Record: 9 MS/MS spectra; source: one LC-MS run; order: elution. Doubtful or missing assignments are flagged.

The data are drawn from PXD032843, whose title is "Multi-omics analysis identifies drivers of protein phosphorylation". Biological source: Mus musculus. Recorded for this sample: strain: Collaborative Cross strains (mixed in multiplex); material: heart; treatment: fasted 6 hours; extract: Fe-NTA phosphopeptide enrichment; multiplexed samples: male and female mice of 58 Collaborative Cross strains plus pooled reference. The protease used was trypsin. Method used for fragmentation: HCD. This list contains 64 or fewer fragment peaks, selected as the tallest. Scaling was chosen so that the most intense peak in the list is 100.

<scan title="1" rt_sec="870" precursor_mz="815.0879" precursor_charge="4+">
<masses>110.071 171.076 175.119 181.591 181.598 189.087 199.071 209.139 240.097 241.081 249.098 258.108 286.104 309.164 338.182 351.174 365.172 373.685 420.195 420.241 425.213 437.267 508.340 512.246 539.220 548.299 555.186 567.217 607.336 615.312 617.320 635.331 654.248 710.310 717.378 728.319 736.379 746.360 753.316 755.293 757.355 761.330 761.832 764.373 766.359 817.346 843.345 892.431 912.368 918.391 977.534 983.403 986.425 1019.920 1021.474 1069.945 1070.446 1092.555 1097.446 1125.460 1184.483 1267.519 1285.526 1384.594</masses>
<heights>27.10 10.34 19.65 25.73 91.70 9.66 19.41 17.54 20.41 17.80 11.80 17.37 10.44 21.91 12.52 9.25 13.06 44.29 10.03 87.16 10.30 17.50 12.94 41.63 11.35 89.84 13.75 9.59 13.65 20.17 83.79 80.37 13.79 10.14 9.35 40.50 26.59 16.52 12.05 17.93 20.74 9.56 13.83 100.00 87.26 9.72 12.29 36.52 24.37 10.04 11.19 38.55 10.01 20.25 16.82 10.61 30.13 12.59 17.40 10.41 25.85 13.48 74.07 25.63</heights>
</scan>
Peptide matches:
- [+304.2071]-DQSEQETSDADQHVTSNAS[+79.9663]DSESSYR - almost certain
Calculated monoisotopic mass: 3256.3238 Da; Mass error: -0.4 ppm
Ions assigned:
m/z 764.373: b4
m/z 548.299: b2
m/z 420.241: b1
m/z 617.320: b3-H2O
m/z 635.331: b3
m/z 1285.526: y12-H3PO4
m/z 512.246: y4
m/z 728.319: y6
m/z 983.403: y9-H3PO4
m/z 892.431: b5
m/z 110.071: imm H
m/z 736.379: a4
m/z 1184.483: y11-H3PO4
m/z 1384.594: y13-H3PO4
m/z 912.368: y8-H3PO4
m/z 240.097: EQ-H2O internal
m/z 175.119: y1
m/z 1097.446: y10-H3PO4
m/z 258.108: EQ internal
m/z 1021.474: b6
m/z 746.360: b4-H2O
m/z 761.832: y14-H3PO4^2+i
m/z 607.336: a3
m/z 338.182: y2
m/z 843.345: y7
m/z 1069.945: y20-H3PO4^2
m/z 171.076: TS-H2O internal
m/z 425.213: y3
m/z 710.310: y6-H2O
m/z 918.391: y17-H3PO4^2
m/z 189.087: TS internal
m/z 761.330: y14-H3PO4^2

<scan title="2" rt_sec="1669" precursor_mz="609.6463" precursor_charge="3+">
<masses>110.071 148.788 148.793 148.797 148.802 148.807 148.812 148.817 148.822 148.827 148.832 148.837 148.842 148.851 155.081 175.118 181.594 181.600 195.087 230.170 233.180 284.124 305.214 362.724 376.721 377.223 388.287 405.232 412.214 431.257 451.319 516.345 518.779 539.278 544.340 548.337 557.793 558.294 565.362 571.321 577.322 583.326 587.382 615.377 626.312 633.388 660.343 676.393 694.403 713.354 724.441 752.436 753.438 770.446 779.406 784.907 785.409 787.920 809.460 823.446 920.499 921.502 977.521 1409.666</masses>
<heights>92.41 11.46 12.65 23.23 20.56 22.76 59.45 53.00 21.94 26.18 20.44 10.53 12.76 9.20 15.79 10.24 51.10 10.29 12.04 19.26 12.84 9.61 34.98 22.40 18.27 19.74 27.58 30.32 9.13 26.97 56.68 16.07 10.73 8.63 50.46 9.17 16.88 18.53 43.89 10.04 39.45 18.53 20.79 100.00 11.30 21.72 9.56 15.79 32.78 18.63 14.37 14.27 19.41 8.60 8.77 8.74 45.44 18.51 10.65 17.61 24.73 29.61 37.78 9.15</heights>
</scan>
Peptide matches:
- [+304.2071]-GS[+79.9663]LAHGPEENK[+304.2071] - almost certain
Calculated monoisotopic mass: 1825.9221 Da; Mass error: -2.7 ppm; Organism: Mus musculus
Ions assigned:
m/z 615.377: b4-H3PO4
m/z 110.071: imm H
m/z 451.319: y1
m/z 544.340: b3-H3PO4
m/z 565.362: y2
m/z 977.521: y6
m/z 305.214: cleaved tag
m/z 694.403: y3
m/z 405.232: b6-H3PO4^2
m/z 431.257: b2-H3PO4
m/z 920.499: y5
m/z 713.354: b4
m/z 558.294: y7^2+i
m/z 376.721: b5-H3PO4^2
m/z 823.446: y4
m/z 557.793: y7^2
m/z 155.081: GP internal
m/z 676.393: y3-H2O
m/z 752.436: b5-H3PO4
m/z 195.087: HG internal
m/z 809.460: b6-H3PO4
m/z 284.124: GPE internal
m/z 548.337: y2-NH3

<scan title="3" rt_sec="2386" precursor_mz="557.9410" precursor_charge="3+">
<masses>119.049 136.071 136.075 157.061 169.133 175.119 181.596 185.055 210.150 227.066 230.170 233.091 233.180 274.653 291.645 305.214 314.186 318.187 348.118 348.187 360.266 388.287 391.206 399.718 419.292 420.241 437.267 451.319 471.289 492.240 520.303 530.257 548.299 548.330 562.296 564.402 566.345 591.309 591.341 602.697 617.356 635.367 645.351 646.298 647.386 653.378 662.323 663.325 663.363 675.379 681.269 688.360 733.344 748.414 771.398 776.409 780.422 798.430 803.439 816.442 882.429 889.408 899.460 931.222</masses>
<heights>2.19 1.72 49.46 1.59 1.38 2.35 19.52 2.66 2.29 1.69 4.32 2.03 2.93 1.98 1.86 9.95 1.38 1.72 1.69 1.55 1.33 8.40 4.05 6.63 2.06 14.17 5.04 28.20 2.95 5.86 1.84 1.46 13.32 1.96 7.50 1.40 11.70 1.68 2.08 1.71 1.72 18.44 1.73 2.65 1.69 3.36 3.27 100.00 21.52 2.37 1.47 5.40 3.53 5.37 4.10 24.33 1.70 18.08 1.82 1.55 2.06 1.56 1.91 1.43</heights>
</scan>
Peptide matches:
- [+304.2071]-DQDLYS[+79.9663]DK[+304.2071] - almost certain
Calculated monoisotopic mass: 1670.8050 Da; Mass error: -2.3 ppm; Organism: Mus musculus
Ions assigned:
m/z 663.325: b3
m/z 136.075: imm Y
m/z 451.319: y1
m/z 776.409: b4
m/z 635.367: y3-H3PO4
m/z 798.430: y4-H3PO4
m/z 420.241: b1
m/z 548.299: b2
m/z 566.345: y2
m/z 305.214: cleaved tag
m/z 399.718: y4-H3PO4^2
m/z 748.414: a4
m/z 733.344: y3
m/z 646.298: b3-NH3
m/z 548.330: y2-H2O
m/z 520.303: a2
m/z 318.187: y3-H3PO4^2

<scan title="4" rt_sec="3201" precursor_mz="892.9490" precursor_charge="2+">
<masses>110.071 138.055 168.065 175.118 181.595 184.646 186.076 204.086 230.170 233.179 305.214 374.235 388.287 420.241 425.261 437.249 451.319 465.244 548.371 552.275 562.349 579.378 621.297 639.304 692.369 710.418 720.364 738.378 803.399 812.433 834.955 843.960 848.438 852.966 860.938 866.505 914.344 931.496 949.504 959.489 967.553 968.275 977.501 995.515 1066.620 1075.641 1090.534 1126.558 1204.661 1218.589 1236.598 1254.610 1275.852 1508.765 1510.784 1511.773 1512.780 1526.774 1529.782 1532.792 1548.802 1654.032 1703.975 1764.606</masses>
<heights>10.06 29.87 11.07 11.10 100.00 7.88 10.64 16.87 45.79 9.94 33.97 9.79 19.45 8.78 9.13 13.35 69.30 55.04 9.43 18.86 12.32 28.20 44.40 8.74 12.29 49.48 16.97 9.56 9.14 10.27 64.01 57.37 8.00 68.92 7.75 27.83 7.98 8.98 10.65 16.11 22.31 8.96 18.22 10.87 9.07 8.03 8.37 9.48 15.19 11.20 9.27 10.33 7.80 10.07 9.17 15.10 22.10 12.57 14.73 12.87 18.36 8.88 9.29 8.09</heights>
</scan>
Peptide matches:
- [+304.2071]-C[+57.0215]SS[+79.9663]VTGVMQK[+304.2071] - highly likely
Calculated monoisotopic mass: 1783.8859 Da; Mass error: -1.4 ppm; Organism: Mus musculus
Ions assigned:
m/z 451.319: y1
m/z 843.960: parent-H3PO4^2
m/z 465.244: b1
m/z 710.418: y3
m/z 621.297: b3-H3PO4
m/z 305.214: cleaved tag
m/z 579.378: y2
m/z 866.505: y5
m/z 967.553: y6
m/z 552.275: b2
m/z 977.501: b7-H3PO4
m/z 720.364: b4-H3PO4
m/z 437.249: a1
m/z 562.349: y2-NH3
m/z 1236.598: b9-H3PO4
m/z 1066.620: y7

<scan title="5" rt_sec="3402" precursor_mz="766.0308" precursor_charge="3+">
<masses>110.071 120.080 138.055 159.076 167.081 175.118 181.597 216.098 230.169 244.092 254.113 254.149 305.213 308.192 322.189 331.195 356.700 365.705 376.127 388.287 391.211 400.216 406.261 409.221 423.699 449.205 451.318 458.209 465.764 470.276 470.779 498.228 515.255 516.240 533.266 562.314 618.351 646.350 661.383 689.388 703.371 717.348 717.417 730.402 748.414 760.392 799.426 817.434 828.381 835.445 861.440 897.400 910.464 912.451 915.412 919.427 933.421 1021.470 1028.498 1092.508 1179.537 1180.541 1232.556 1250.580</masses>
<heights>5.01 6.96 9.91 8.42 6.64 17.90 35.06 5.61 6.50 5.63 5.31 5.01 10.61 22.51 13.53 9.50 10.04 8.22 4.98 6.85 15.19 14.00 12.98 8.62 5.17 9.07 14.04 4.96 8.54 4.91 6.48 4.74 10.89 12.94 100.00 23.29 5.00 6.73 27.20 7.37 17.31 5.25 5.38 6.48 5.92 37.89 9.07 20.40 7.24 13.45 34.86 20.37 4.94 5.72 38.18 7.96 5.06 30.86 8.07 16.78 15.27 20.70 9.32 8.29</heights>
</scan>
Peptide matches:
- [+304.2071]-TSS[+79.9663]VSSLASAC[+57.0215]TGGIPSSSR - about even
- [+304.2071]-TS[+79.9663]SVSSLASAC[+57.0215]TGGIPSSSR - about even
Same sequence; the site is what is uncertain.
Ions assigned under the best match:
m/z 533.266: y5
m/z 915.412: b6-H2O
m/z 760.392: y8
m/z 861.440: y9
m/z 1021.470: y10
m/z 661.383: b4-H3PO4
m/z 562.314: b3-H3PO4
m/z 1180.541: y12+i
m/z 175.118: y1
m/z 703.371: y7
m/z 1092.508: y11
m/z 1179.537: y12
m/z 835.445: b6-H3PO4
m/z 406.261: b1
m/z 516.240: y5-NH3
m/z 515.255: y5-H2O
m/z 305.213: cleaved tag
m/z 1232.556: y13-H2O
m/z 159.076: AS internal
m/z 1250.580: y13
m/z 1028.498: b7-H2O
m/z 828.381: b5-H2O
m/z 646.350: y6
m/z 748.414: b5-H3PO4
m/z 216.098: TGG internal
m/z 933.421: b6
m/z 376.127: C[+57.0215]TGG internal

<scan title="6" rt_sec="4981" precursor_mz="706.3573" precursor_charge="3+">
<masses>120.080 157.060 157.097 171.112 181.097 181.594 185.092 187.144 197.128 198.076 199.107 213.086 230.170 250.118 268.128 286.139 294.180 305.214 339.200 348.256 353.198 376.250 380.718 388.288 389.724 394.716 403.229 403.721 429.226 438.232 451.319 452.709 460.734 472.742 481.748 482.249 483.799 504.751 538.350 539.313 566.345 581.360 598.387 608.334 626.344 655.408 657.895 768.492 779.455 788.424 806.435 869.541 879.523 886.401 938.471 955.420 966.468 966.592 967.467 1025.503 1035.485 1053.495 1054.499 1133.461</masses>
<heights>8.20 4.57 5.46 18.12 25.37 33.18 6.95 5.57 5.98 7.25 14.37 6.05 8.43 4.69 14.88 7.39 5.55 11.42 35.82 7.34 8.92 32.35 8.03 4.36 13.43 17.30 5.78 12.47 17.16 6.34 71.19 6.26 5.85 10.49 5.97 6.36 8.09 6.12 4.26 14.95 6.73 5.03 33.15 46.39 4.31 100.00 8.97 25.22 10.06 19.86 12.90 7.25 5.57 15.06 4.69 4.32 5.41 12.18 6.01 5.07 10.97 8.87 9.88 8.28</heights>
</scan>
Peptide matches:
- [+304.2071]-AYS[+79.9663]PTC[+57.0215]SPTLGFK[+304.2071] - almost certain
Calculated monoisotopic mass: 2116.0561 Da; Mass error: -2.9 ppm; Organism: Mus musculus
Ions assigned:
m/z 655.408: y3
m/z 451.319: y1
m/z 608.334: b3-H3PO4
m/z 598.387: y2
m/z 376.250: b1
m/z 181.097: PT-H2O internal
m/z 768.492: y4
m/z 171.112: LG internal
m/z 886.401: b5-H2O
m/z 539.313: b2
m/z 268.128: SPT-H2O internal
m/z 199.107: PT internal
m/z 806.435: b5-H3PO4
m/z 966.592: y6
m/z 305.214: cleaved tag
m/z 1054.499: b7-H3PO4+i
m/z 1053.495: b7-H3PO4
m/z 1133.461: b7-H2O
m/z 120.080: imm F
m/z 483.799: y6^2
m/z 286.139: SPT internal
m/z 348.256: a1
m/z 869.541: y5
m/z 185.092: SP internal
m/z 967.467: b6-H3PO4+i
m/z 157.097: SP-CO internal
m/z 966.468: b6-H3PO4
m/z 581.360: y2-NH3

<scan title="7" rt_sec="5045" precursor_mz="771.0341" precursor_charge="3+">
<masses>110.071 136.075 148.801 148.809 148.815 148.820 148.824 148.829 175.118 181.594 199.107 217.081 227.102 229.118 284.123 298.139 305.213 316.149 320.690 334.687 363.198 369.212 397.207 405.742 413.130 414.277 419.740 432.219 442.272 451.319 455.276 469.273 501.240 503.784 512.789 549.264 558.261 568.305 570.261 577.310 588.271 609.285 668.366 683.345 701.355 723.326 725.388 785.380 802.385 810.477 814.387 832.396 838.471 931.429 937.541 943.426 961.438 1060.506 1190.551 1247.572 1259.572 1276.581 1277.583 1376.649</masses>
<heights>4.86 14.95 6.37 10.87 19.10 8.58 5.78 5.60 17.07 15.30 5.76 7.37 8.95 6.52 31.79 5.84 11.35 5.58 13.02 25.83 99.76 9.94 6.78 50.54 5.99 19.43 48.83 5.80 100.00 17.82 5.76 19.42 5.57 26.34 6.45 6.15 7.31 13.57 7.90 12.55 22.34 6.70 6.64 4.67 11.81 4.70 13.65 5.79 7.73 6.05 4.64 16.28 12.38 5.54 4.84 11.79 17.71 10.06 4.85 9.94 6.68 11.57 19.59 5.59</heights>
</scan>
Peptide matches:
- [+304.2071]-HPEGIVSEVEMLSS[+79.9663]QER - highly likely
- [+304.2071]-HPEGIVSEVEMLS[+79.9663]SQER - less likely
Same sequence; the site is what is uncertain.
Calculated monoisotopic mass: 2310.0888 Da; Mass error: -3.6 ppm; Organism: Mus musculus
Ions assigned under the best match:
m/z 442.272: b1
m/z 363.198: b4^2
m/z 419.740: b5^2
m/z 284.123: PEG internal
m/z 503.784: b7-H2O^2
m/z 334.687: b3^2
m/z 588.271: y5-H3PO4
m/z 414.277: a1
m/z 469.273: b6^2
m/z 961.438: y8-H3PO4
m/z 175.118: y1
m/z 832.396: y7-H3PO4
m/z 725.388: b4
m/z 568.305: b8-H2O^2
m/z 577.310: b8^2
m/z 838.471: b5
m/z 701.355: y6-H3PO4
m/z 1276.581: y11-H3PO4
m/z 305.213: cleaved tag
m/z 1060.506: y9-H3PO4
m/z 227.102: PE internal
m/z 217.081: SE internal
m/z 397.207: PEGI internal
m/z 668.366: b3
m/z 229.118: EV internal
m/z 512.789: b7^2
m/z 810.477: a5
m/z 298.139: VSE-H2O internal
m/z 432.219: y3
m/z 199.107: PE-CO internal
m/z 316.149: VSE internal
m/z 501.240: y4-H3PO4
m/z 931.429: b14-H2O^2
m/z 110.071: imm H
m/z 937.541: b6

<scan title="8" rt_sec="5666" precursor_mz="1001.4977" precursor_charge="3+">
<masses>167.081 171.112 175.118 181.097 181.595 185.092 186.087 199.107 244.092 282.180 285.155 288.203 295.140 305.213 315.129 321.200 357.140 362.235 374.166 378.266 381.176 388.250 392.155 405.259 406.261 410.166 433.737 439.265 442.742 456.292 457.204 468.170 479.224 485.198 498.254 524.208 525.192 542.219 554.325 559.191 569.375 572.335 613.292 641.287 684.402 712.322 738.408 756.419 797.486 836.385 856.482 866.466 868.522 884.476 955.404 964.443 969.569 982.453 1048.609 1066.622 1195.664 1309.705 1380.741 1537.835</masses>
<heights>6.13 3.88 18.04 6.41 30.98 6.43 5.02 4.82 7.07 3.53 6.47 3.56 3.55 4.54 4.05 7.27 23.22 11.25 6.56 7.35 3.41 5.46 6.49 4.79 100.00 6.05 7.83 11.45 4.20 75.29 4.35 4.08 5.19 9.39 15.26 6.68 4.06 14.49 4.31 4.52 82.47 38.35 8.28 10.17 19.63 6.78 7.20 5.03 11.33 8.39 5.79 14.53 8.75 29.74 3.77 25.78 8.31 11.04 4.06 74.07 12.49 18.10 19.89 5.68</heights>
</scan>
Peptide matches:
- [+304.2071]-TPS[+79.9663]PSQPSGDQGVANEPTALDIPALR - almost certain
Calculated monoisotopic mass: 3001.4719 Da; Mass error: -0.2 ppm; Organism: Mus musculus
Ions assigned:
m/z 406.261: b1
m/z 569.375: y5
m/z 456.292: y4
m/z 1066.622: y10
m/z 572.335: b3-H3PO4
m/z 884.476: b6-H3PO4
m/z 964.443: b6-H2O
m/z 357.140: PSGD internal
m/z 1380.741: y13
m/z 684.402: y6
m/z 1309.705: y12
m/z 175.118: y1
m/z 498.254: PTALD internal
m/z 542.219: PSGDQG internal
m/z 1195.664: y11
m/z 439.265: y4-NH3
m/z 797.486: y7
m/z 982.453: b6
m/z 485.198: PSGDQ internal
m/z 868.522: y8
m/z 836.385: b5-H2O
m/z 969.569: y9
m/z 378.266: a1
m/z 244.092: DQ internal
m/z 285.155: QGV internal
m/z 185.092: PS internal
m/z 181.097: PT-H2O internal
m/z 167.081: PS-H2O internal
m/z 756.419: b5-H3PO4
m/z 186.087: QG internal
m/z 199.107: PT internal
m/z 305.213: cleaved tag
m/z 1048.609: y10-H2O
m/z 315.129: ANE internal
m/z 171.112: VA internal
m/z 288.203: y2
m/z 282.180: IPA internal

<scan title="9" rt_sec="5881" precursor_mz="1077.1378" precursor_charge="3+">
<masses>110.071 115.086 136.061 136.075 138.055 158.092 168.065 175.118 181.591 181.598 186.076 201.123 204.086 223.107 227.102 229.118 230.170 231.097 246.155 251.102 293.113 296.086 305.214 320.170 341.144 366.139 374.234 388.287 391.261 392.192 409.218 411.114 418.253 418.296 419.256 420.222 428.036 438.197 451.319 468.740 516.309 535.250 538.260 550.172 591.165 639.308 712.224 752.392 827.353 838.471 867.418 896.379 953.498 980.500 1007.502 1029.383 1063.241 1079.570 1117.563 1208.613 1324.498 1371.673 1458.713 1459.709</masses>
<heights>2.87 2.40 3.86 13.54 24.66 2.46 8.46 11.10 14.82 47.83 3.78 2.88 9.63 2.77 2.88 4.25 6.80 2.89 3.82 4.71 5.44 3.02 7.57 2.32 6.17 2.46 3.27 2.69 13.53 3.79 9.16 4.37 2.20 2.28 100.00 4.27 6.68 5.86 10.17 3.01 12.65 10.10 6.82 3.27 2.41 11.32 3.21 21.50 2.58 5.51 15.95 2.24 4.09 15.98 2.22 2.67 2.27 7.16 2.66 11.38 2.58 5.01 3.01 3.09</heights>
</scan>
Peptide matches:
- [+304.2071]-NPPPQDY[+79.9663]ESDDESYEVLDLTEYAR - about even
- [+304.2071]-NPPPQDYES[+79.9663]DDESYEVLDLTEYAR - about even
- [+304.2071]-NPPPQDYESDDES[+79.9663]YEVLDLTEYAR - less likely
Same sequence; the site is what is uncertain.
Organism: Mus musculus
Ions assigned under the best match:
m/z 419.256: b1
m/z 752.392: y6
m/z 980.500: y8
m/z 867.418: y7
m/z 136.075: imm Y
m/z 391.261: a1
m/z 516.309: b2
m/z 1208.613: y10
m/z 639.308: y5
m/z 175.118: y1
m/z 535.250: PPPQD internal
m/z 409.218: y3
m/z 305.214: cleaved tag
m/z 1079.570: y9
m/z 538.260: y4
m/z 341.144: PQD internal
m/z 438.197: PPQD internal
m/z 838.471: b5
m/z 293.113: YE internal
m/z 1371.673: y11
m/z 251.102: SY internal
m/z 420.222: PPPQ internal
m/z 229.118: EV internal
m/z 953.498: b6
m/z 246.155: y2
m/z 392.192: y3-NH3
m/z 1459.709: y12+i
m/z 1458.713: y12
m/z 231.097: TE internal
m/z 201.123: EV-CO internal
m/z 223.107: SY-CO internal
m/z 158.092: y1-NH3